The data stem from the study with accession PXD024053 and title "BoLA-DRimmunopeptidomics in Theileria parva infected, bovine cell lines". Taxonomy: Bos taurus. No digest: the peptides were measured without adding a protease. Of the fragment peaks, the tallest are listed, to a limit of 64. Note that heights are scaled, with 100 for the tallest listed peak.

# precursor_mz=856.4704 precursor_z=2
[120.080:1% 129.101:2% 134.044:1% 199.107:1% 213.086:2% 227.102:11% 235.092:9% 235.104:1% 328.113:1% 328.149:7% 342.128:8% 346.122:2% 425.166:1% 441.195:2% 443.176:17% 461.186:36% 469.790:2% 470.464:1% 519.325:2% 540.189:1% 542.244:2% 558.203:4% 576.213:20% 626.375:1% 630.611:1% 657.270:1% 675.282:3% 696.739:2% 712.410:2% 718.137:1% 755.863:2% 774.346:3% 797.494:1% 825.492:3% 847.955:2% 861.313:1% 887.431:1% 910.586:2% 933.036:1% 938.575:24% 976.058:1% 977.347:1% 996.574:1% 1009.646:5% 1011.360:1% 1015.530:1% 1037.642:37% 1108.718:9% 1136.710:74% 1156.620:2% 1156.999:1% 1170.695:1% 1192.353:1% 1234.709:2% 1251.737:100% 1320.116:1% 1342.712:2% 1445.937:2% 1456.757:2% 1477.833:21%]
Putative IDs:
- AALNSVRLLVVDPETD (secure)
Modified residues: none; Theoretical neutral mass: 1710.9152 Da; Error: +6.4 ppm; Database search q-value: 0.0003; Source protein: Na(+)/H(+) exchange regulatory cofactor NHE-RF1 (NHERF1, Q3SZK8); Position in protein: 81-96; Precursor neutral mass: 1710.926 Da; Order taken from the database: A1-L3, S5-V6, P13-E14
Peaks accounted for:
y(1) +D 134.044
y(2) +T 235.092
y(4) +PE 461.186
y(5) +D 576.213
y(6) +V 675.282
y(7) +V 774.346
y(8) +L 887.431
y(10) +RL 1156.620
y(12) +SV 1342.712
y(13) +N 1456.757
b(7) 712.410
b(8) +L 825.492
b(9) +L 938.575
b(9)^2 469.790
b(10) +V 1037.642
b(10)^2 519.325
b(11) +V 1136.710
b(12) +D 1251.737
b(12)^2 626.375
b(14) +PE 1477.833
y(3)-H2O 346.122
y(4)-H2O 443.176
y(5)-H2O 558.203
y(6)-H2O 657.270
b(12)-NH3 1234.709
a(8) 797.494
a(9) 910.586
a(10) 1009.646
a(11) 1108.718
precursor-NH3^2 847.955
internal-PE-CO 199.107
internal-DP 213.086
internal-PE 227.102
internal-PET 328.149
internal-DPE 342.128
internal-VDPE 441.195